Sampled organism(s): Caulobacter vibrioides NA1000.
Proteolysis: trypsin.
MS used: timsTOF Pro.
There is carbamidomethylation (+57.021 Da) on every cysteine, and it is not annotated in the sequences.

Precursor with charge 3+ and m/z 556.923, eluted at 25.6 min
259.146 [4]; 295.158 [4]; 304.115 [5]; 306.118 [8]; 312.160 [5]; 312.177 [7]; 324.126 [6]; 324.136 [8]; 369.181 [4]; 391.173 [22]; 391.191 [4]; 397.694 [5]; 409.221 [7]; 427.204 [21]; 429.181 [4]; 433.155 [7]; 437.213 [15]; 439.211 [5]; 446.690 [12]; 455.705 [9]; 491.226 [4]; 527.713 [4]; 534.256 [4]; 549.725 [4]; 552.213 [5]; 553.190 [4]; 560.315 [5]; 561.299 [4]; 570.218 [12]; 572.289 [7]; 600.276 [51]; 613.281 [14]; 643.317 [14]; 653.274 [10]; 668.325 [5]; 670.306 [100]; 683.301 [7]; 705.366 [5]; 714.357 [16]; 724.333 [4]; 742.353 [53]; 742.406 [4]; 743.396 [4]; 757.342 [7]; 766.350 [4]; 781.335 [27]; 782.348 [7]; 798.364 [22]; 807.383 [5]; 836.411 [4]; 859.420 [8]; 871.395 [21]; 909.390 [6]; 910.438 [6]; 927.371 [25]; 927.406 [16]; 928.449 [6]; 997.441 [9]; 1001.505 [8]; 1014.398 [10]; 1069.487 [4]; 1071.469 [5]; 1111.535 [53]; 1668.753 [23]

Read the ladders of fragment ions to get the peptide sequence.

Neutral mass 1667.747 Da (precursor m/z 556.923, 3+).

The y-ion series, read from the C-terminus, with a start of 19.018 (water plus a proton):
y2 312.177: +293.159 = tentatively H + R, order unknown
y3 427.204: +115.027 = D
y4 613.281: +186.077 = W
y5 670.306: +57.025 = G
y6 798.364: +128.058 = Q
y7 927.406: +129.042 = E
y9 1069.487: +142.081 = perhaps A + A
The last y ion falls 599.27 short of MH+, which corresponds to a gap that this step does not resolve

Stepping through the b ions from the N-terminus, beginning from a proton (1.007):
b 324.126: +323.119 = tentatively H + W, order unknown
b 437.213: +113.087 = L/I
b 600.276: +163.063 = Y
b 742.353: +142.077 = perhaps A + A
b 871.395: +129.042 = E

Putting the steps together: [323.119]LY[142.077]EQGWD[293.159]. This is not a full sequence. Each L may be isoleucine.

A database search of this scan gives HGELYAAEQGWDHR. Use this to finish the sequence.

- HGE: calculated 323.123, observed 323.119
- AA: calculated 142.074, observed 142.077
- HR: calculated 293.160, observed 293.159
The peptide's calculated mass is 1667.744 Da.

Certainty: secure
Fragment matches:
m/z 306.118: b3-H2O
m/z 312.177: y2
m/z 324.126: b3
m/z 391.173: y6-NH3^2+
m/z 409.221: a4
m/z 427.204: y3
m/z 437.213: b4
m/z 491.226: b9-H2O^2+
m/z 600.276: b5
m/z 613.281: y4
m/z 653.274: y5-NH3
m/z 670.306: y5
m/z 714.357: a7
m/z 742.353: b7
m/z 757.342: y13-H2O^2+
m/z 766.350: y13^2+
m/z 781.335: y6-NH3
m/z 798.364: y6
m/z 871.395: b8
m/z 909.390: y7-H2O
m/z 927.406: y7
m/z 1069.487: y9
m/z 1668.753: prec